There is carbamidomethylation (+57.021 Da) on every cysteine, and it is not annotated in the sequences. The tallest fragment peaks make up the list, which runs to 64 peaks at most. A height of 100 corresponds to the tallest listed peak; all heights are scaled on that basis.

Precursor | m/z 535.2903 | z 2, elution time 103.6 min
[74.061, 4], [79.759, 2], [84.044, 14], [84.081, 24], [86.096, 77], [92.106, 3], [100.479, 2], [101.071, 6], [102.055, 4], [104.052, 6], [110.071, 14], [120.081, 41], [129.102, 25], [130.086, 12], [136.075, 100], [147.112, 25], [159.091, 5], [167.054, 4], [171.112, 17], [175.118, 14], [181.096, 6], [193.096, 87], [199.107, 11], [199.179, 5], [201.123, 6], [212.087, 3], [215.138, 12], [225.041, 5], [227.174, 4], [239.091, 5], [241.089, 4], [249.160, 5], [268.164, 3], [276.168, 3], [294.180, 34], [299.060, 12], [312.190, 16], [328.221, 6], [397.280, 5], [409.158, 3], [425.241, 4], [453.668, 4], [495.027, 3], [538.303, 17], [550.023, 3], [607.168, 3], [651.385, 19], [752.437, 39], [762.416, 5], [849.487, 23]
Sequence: GYPTLLMFK
Confidence: 0.99
Elemental formula: C52H80N10O12S
Error: -1.6 ppm
Explained intensity: 82%
Bond coverage: 6 of 8
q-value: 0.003
Measured neutral mass: 1068.566 Da
Residues whose order the peaks leave open: G1-Y2, L6-M7
Labelled peaks: 136.075 imm Y, 193.096 a2, 86.096 imm L/I, 120.081 imm F, 752.437 y6, 294.180 y2, 129.102 y1-H2O, 147.112 y1, 84.081 imm K-NH3, 849.487 y7, 651.385 y5, 538.303 y4, 171.112 internal PT-CO, 312.190 internal PTL, 130.086 y1-NH3, 215.138 internal TL, 199.107 internal PT, 104.052 imm M, 328.221 internal TLL, 181.096 internal PT-H2O, 199.179 internal LL-CO, 425.241 y7^2+, 74.061 imm T, 227.174 internal LL, 276.168 y2-H2O

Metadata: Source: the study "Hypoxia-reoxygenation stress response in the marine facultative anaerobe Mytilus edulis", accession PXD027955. Sampled organism(s): Mytilus edulis. Recorded for this sample: material: digestive gland mitochondria; extract: phosphoprotein enrichment; treatment: hypoxia-reoxygenation (10 min anoxia, 15 min reoxygenation). Cleavage enzyme: trypsin. Acquired on Q Exactive.